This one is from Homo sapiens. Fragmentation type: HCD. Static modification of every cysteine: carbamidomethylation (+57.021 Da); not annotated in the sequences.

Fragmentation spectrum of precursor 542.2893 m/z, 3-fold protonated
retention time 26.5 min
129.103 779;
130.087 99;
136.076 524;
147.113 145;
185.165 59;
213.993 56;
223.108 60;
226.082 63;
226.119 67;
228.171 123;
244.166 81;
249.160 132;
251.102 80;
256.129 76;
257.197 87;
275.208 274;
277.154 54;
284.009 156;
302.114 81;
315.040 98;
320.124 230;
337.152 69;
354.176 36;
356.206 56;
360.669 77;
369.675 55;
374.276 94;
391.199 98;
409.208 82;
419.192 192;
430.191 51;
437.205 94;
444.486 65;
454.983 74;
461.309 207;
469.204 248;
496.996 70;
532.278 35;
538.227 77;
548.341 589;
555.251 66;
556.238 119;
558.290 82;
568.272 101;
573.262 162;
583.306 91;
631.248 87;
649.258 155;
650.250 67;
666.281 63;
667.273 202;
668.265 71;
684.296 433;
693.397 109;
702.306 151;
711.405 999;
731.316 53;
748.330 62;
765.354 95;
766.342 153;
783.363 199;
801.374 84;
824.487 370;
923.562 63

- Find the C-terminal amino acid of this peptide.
  Lysine, symbol K.

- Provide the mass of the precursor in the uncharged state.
  M = (m/z − 1.00728) × 3 = 1623.846 Da.

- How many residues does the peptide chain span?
  Number of residues: 14.

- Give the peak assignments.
  147.11: y1+ +K, 275.21: y2+ +K, 374.28: y3+ +V, 461.31: y4+ +S, 548.34: y5+ +S, 711.41: y6+ +Y, 356.21: y6++, 824.49: y7+ +I, 923.56: y8+ +V, 702.31: b6+, 801.37: b7+ +V, 129.10: y1-H2O+, 130.09: y1-NH3+, 257.20: y2-H2O+, 693.40: y6-H2O+, 226.08: b2-H2O+, 354.18: b3-H2O+, 469.20: b4-H2O+, 556.24: b5-H2O+, 684.30: b6-H2O+, 783.36: b7-H2O+, 223.11: YS-CO internal, 228.17: VK internal, 249.16: IY-CO internal, 251.10: YS internal, 277.15: IY internal, 430.19: DSQV internal, 437.21: YSSV internal, 136.08: imm Y

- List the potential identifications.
  ENKDSQVIYSSVKK
How sure: confident, 99%

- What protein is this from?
  Fc receptor-like protein 2 (FCRL2, Q96LA5), residues 494 to 507.

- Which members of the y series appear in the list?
  y1, y2, y3, y4, y5, y6, y7 and y8.

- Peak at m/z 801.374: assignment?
  Ion: b7+. m/z: 801.374. Corresponds to the first 7 residues (ENKDSQV), charge 1+.

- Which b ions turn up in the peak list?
  b6 and b7.